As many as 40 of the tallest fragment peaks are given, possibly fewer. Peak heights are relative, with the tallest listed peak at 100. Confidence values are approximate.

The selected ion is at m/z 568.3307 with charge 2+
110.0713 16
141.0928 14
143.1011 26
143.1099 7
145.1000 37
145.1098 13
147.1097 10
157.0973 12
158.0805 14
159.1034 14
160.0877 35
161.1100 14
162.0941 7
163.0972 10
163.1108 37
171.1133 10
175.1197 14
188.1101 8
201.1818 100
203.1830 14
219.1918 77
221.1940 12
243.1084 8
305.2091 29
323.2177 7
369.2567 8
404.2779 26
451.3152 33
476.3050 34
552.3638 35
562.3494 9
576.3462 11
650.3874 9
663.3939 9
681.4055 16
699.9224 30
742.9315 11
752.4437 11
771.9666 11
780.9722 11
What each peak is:
451.3152 → y1+ +K[+304.2054]
552.3638 → y2+ +T
681.4055 → y3+ +E
171.1133 → b2+ +VA
663.3939 → y3-H2O+
Likeliest peptide: VAGNLETK[+304.2054] [70%]
Precursor neutral mass: 1134.647 Da

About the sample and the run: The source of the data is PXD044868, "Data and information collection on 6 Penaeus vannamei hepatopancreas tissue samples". Sampled organism(s): Penaeus vannamei. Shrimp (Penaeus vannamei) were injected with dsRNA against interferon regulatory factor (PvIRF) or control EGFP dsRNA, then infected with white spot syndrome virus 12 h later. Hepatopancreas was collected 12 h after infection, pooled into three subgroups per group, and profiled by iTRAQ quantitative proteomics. Conditions of this sample: material: hepatopancreas; treatment: white spot syndrome virus infection; time: 12 h post infection. The enzyme used for digestion was trypsin. Note that the instrument was Q Exactive HF.